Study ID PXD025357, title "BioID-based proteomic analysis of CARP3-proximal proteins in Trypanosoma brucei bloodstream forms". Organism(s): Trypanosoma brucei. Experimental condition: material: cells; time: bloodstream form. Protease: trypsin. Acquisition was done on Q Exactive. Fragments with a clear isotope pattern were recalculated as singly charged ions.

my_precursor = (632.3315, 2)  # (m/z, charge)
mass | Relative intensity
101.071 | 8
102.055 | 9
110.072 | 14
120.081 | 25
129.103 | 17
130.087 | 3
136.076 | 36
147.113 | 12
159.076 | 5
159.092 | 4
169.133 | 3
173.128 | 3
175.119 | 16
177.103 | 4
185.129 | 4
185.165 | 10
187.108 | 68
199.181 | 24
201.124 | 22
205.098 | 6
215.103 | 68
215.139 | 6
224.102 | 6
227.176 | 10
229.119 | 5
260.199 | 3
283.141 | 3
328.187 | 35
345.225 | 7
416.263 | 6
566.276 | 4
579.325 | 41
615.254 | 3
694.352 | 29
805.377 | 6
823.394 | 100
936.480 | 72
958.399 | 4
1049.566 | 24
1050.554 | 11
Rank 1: DVLLEDYAGLR
Confidence: 99%
Not ruled out: none found
PTMs: none; Chemical formula: C56H90N14O19; Monoisotopic mass: 1262.6507 Da; Protein match: Retrotransposon hot spot (RHS) protein, putative (25N24.85, Q585H2); Species: Trypanosoma brucei; Measured neutral mass: 1262.648 Da; Order not shown by the fragments: D1-V2, G9-L10
Ion assignments: y7+ (823.394), y8+ (936.480), a2+ (187.108), b2+ (215.103), y5+ (579.325), immonium Y (136.076), b3+ (328.187), y6+ (694.352), LL-CO internal (199.181), y9+ (1049.566), y1+ (175.119), LL internal (227.176), immonium E (102.055), y3+ (345.225), y4+ (416.263)